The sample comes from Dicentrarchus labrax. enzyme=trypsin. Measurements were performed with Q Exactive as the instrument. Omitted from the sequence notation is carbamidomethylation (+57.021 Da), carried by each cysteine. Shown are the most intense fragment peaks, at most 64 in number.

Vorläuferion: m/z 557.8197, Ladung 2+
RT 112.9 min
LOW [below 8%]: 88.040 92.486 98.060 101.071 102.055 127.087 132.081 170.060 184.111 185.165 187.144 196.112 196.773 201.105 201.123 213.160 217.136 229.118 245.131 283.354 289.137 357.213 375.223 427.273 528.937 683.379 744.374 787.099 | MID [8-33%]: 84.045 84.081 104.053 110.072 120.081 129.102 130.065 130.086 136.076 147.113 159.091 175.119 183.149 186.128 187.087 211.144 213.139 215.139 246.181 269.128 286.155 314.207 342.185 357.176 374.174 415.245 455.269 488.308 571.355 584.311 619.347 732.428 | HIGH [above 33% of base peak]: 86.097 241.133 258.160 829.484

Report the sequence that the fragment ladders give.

The uncharged mass of the precursor at m/z 557.8197 (2+) is 1113.625 Da.

y ions in order from the C-terminus, measured from water plus a proton (19.018):
y1 147.113: +128.095 = K
y2 246.181: +99.068 = V
y3 375.223: +129.042 = E
y4 488.308: +113.085 = L/I
y5 619.347: +131.039 = M
y6 732.428: +113.081 = L/I
y7 829.484: +97.056 = P
From the final y ion to the full peptide (MH+): 285.15 = a gap that fits E + R, or V + W (order open)

These steps get as far as {285.15}PLMLEVK, leaving the gaps open. I and L are not distinguished.

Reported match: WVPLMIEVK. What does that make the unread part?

Gap 285.15 -> WV (285.148)
The whole peptide comes to 1113.626 Da, against 1113.625 measured.

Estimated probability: 99%
Fragment ions:
258.160  a2
86.097  imm. L/I
829.484  y7
183.149  internal PL-CO
211.144  internal PL
619.347  y5
159.091  imm. W
584.311  internal PLMIE
342.185  internal PLM
129.102  y1-H2O
246.181  y2
415.245  y7^2
286.155  b2
84.081  imm. K-NH3
147.113  y1
455.269  internal PLMI
374.174  internal MIE
732.428  y6
84.045  imm. E-H2O
130.086  y1-NH3
488.308  y4
104.053  imm. M
201.123  internal EV-CO
102.055  imm. E
217.136  internal LM-CO
357.213  y3-H2O
245.131  internal LM
375.223  y3
683.379  internal PLMIEV
229.118  internal EV